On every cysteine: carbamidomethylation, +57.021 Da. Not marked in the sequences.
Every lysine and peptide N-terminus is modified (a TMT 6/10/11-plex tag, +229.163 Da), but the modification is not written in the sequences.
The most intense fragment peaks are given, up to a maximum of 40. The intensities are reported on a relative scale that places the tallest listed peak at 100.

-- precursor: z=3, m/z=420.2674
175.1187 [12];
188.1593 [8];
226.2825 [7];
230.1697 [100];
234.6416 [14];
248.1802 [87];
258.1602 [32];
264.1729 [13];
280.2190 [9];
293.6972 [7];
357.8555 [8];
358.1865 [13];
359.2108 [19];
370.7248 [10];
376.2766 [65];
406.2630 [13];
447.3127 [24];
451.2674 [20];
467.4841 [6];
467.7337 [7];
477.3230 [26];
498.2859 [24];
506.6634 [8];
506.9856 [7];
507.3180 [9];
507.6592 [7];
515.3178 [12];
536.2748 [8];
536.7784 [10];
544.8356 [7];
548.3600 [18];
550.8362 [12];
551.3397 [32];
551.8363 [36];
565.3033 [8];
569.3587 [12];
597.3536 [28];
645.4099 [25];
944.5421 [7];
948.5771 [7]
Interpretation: ERVPATK (prob. 99%)
PTMs: only the fixed ones
Molecular formula: C50[13C]8H101N13[15N]2O15
Monoisotopic mass: 1257.7811 Da
Error: -0.6 ppm
Explained intensity: 45%
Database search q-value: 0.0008
Source protein: Vesicle transport protein USE1 (USE1, Q9NZ43)
Position in protein: 101-107
Order not fixed by the main ion series: none
Peak identities: 376.2766: y1, 477.3230: y2, 548.3600: y3, 645.4099: y4, 359.2108: b1, 515.3178: b2, 258.1602: b2²⁺, 498.2859: b2-NH3, 597.3536: b3-NH3, 230.1697: cleaved tag

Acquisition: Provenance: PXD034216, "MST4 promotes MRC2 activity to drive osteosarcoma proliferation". The sample analysed here came from Homo sapiens. Conditions of this sample: strain: SaOS-2; material: osteosarcoma cells; tmt mix: MST4 overexpression and empty vector control, three replicates each. The sample was digested using trypsin. Fragmentation: HCD; instrument: Orbitrap Fusion.